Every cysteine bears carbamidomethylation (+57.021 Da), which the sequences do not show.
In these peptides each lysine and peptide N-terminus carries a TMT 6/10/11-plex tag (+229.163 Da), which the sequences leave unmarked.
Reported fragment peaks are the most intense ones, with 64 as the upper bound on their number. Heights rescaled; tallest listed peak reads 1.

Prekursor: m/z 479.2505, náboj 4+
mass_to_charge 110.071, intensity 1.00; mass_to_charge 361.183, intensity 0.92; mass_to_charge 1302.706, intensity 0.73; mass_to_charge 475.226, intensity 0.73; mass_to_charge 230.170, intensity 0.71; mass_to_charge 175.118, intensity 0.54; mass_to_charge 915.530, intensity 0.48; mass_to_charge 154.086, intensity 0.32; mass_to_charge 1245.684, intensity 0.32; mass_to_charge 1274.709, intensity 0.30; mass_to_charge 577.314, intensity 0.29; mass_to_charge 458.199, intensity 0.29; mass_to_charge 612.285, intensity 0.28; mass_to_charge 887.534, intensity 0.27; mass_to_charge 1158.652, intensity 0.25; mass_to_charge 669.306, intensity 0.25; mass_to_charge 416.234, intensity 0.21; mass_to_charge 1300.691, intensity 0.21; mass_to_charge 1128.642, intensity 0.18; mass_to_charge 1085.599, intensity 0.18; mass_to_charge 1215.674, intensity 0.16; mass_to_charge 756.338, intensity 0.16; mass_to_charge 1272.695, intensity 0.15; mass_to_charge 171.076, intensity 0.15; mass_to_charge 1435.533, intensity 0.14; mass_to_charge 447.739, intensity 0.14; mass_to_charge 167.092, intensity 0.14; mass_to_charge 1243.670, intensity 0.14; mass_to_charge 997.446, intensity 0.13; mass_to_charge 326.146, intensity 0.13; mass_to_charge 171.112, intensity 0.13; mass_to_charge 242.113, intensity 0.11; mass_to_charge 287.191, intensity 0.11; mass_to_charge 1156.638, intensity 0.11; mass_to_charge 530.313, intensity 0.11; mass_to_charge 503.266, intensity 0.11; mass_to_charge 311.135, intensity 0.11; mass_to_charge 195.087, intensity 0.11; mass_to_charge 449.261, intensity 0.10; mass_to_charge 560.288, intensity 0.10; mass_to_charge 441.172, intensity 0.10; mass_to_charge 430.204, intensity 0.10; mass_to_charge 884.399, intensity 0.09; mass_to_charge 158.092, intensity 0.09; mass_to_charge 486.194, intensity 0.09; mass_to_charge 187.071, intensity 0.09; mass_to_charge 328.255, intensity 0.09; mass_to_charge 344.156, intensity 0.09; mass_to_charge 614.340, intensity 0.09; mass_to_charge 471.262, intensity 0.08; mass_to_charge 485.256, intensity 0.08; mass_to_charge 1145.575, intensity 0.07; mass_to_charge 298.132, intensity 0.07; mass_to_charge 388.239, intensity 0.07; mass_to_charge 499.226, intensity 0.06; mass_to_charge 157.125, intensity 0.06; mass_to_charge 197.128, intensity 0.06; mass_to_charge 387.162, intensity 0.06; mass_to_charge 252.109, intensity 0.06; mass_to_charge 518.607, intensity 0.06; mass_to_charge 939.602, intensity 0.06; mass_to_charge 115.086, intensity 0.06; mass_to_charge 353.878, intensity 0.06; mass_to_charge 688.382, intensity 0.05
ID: GESGKP(ox)GASGHNGER (high)
PTMs: oxidation on P6 | Elemental formula: C72[13C]8H130N24[15N]2O28 | Calculated mass: 1912.9757 Da | Mass error: -1.5 ppm | Share of listed intensity explained: 66% | Cleavages seen: 12 of 14 | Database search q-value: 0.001 | Neutral mass: 1912.973 Da | Order taken from the database: G7-A8, G13-E14
Annotation:
mass_to_charge 110.071, intensity 1.00, ion imm H; mass_to_charge 361.183, intensity 0.92, ion y3; mass_to_charge 1302.706, intensity 0.73, ion b10; mass_to_charge 475.226, intensity 0.73, ion y4; mass_to_charge 230.170, intensity 0.71, ion tag ion; mass_to_charge 175.118, intensity 0.54, ion y1; mass_to_charge 915.530, intensity 0.48, ion ?; mass_to_charge 154.086, intensity 0.32, ion ?; mass_to_charge 1245.684, intensity 0.32, ion b9; mass_to_charge 1274.709, intensity 0.30, ion a10; mass_to_charge 577.314, intensity 0.29, ion ?; mass_to_charge 458.199, intensity 0.29, ion y4-NH3; mass_to_charge 612.285, intensity 0.28, ion y5; mass_to_charge 887.534, intensity 0.27, ion ?; mass_to_charge 1158.652, intensity 0.25, ion b8; mass_to_charge 669.306, intensity 0.25, ion y6; mass_to_charge 416.234, intensity 0.21, ion b2; mass_to_charge 1300.691, intensity 0.21, ion ?; mass_to_charge 1128.642, intensity 0.18, ion ?; mass_to_charge 1085.599, intensity 0.18, ion ?; mass_to_charge 1215.674, intensity 0.16, ion ?; mass_to_charge 756.338, intensity 0.16, ion y7; mass_to_charge 1272.695, intensity 0.15, ion ?; mass_to_charge 171.076, intensity 0.15, ion internal P(ox)G; mass_to_charge 1435.533, intensity 0.14, ion ?; mass_to_charge 447.739, intensity 0.14, ion ?; mass_to_charge 167.092, intensity 0.14, ion internal GH-CO; mass_to_charge 1243.670, intensity 0.14, ion ?; mass_to_charge 997.446, intensity 0.13, ion y10; mass_to_charge 326.146, intensity 0.13, ion ?; mass_to_charge 171.112, intensity 0.13, ion ?; mass_to_charge 242.113, intensity 0.11, ion internal P(ox)GA; mass_to_charge 287.191, intensity 0.11, ion b1; mass_to_charge 1156.638, intensity 0.11, ion ?; mass_to_charge 530.313, intensity 0.11, ion ?; mass_to_charge 503.266, intensity 0.11, ion b3; mass_to_charge 311.135, intensity 0.11, ion ?; mass_to_charge 195.087, intensity 0.11, ion internal GH; mass_to_charge 449.261, intensity 0.10, ion ?; mass_to_charge 560.288, intensity 0.10, ion b4; mass_to_charge 441.172, intensity 0.10, ion ?; mass_to_charge 430.204, intensity 0.10, ion ?; mass_to_charge 884.399, intensity 0.09, ion y9; mass_to_charge 158.092, intensity 0.09, ion y1-NH3; mass_to_charge 486.194, intensity 0.09, ion ?; mass_to_charge 187.071, intensity 0.09, ion internal GE; mass_to_charge 328.255, intensity 0.09, ion ?; mass_to_charge 344.156, intensity 0.09, ion y3-NH3; mass_to_charge 614.340, intensity 0.09, ion b9-H2O++; mass_to_charge 471.262, intensity 0.08, ion ?; mass_to_charge 485.256, intensity 0.08, ion b3-H2O; mass_to_charge 1145.575, intensity 0.07, ion ?; mass_to_charge 298.132, intensity 0.07, ion y5-NH3++; mass_to_charge 388.239, intensity 0.07, ion a2; mass_to_charge 499.226, intensity 0.06, ion y10++; mass_to_charge 157.125, intensity 0.06, ion ?; mass_to_charge 197.128, intensity 0.06, ion ?; mass_to_charge 387.162, intensity 0.06, ion ?; mass_to_charge 252.109, intensity 0.06, ion internal HN; mass_to_charge 518.607, intensity 0.06, ion b12+++; mass_to_charge 939.602, intensity 0.06, ion ?; mass_to_charge 115.086, intensity 0.06, ion ?; mass_to_charge 353.878, intensity 0.06, ion ?; mass_to_charge 688.382, intensity 0.05, ion ?

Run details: Species of origin: Mus musculus. Sample details: strain: C57BL/6J; genotype: wild type. Peptides were produced with trypsin as the protease. The mass spectrometer used for acquisition was Orbitrap Fusion Lumos.